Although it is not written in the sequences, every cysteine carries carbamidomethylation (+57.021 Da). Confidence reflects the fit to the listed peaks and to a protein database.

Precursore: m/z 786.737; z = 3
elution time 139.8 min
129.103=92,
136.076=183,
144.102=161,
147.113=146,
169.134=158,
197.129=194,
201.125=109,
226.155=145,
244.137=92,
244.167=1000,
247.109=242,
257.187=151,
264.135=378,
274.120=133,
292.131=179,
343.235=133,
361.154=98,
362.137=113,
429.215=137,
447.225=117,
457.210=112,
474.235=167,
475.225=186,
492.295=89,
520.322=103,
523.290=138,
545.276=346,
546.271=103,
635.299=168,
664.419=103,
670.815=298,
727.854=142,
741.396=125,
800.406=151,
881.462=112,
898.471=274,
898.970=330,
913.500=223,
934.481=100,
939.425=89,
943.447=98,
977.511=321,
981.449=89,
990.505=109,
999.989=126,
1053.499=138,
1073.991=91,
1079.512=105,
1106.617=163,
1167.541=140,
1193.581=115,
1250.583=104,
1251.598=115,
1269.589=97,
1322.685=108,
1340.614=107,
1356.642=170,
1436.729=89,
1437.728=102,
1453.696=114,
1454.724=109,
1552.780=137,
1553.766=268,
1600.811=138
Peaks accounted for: y1 +K at 147.113; y2 +P at 244.167; y3 +V at 343.235; y6 +HAL at 664.419; y10 at 1106.617; y12 +SE at 1322.685; y13 +N at 1436.729; y14(2+) +Y at 800.406; y16(2+) +PV at 898.471; b2 +QY at 292.131; y1-18 at 129.103; y2-18 at 226.155; b2-18 at 274.120; b3-18 at 361.154; b3-17 at 362.137; b4-18 at 474.235; b4-17 at 475.225; b5-18 at 545.276; b7-18 at 741.396; b17-17(2+) at 943.447; b18-17(2+) at 999.989; a2 at 264.135; internal-PV-28 at 169.134; internal-PV at 197.129; internal-SL at 201.125; imm(Y) at 136.076; y16(2+) 13C at 898.970; y13 13C at 1437.728
Leading candidate: QYSLAPVYNSEEELAHALVPK [0.99]
Modified residues: none
Calculated monoisotopic mass: 2357.1903 Da
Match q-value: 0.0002
Taxon: Caenorhabditis elegans
Neutral mass: 2357.189 Da

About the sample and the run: The analysed material came from Caenorhabditis elegans. Conditions of this sample: material: whole body; genotype: wild type; treatment: Pseudomonas lurida MYb11; time: 12 h post L4 (young adult); medium: peptone-free medium plates. Protein cleavage by trypsin. Recorded with HCD fragmentation (instrument: Orbitrap Fusion Lumos).